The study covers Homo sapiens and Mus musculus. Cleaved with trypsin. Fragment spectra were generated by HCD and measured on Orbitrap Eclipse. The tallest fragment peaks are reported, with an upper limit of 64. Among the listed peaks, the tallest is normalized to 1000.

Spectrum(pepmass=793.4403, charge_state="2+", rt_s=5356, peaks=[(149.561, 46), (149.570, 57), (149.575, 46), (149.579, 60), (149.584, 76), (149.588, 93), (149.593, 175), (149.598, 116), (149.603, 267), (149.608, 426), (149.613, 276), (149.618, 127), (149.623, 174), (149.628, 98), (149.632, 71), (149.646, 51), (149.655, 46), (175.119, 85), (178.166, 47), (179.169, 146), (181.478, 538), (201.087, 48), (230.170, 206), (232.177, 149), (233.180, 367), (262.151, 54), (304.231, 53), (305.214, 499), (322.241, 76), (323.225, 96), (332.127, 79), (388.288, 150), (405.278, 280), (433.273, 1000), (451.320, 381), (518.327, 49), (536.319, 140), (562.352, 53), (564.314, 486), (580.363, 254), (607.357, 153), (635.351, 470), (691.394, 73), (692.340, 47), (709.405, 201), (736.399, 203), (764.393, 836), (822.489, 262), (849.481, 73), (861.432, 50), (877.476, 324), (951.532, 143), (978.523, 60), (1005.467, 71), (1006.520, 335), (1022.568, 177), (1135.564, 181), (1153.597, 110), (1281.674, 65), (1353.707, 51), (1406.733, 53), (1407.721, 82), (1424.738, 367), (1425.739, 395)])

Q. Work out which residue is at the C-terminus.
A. K, lysine.

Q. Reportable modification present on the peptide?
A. Yes, modified as follows: a TMTpro tag on the N-terminus and a TMTpro tag on K8.

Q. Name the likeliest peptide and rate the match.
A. [TMTpro]-QMAELEEK[TMTpro]
Probability correct: 0.99
Close rivals: none

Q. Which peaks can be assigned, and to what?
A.
  201.087 internal AE
  305.214 intact tag
  332.127 internal MAE
  405.278 a1
  433.273 b1
  451.320 y1
  536.319 a2
  562.352 y2-H2O
  564.314 b2
  580.363 y2
  607.357 a3
  635.351 b3
  691.394 y3-H2O
  709.405 y3
  736.399 a4
  764.393 b4
  822.489 y4
  849.481 a5
  877.476 b5
  951.532 y5
  978.523 a6
  1006.520 b6
  1022.568 y6
  1135.564 b7

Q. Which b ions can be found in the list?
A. b1, b2, b3, b4, b5, b6 and b7.

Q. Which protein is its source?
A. Protein unc-13 homolog C (UNC13C, Q8NB66, Homo sapiens), residues 983 to 990 (shared; other genes: 1).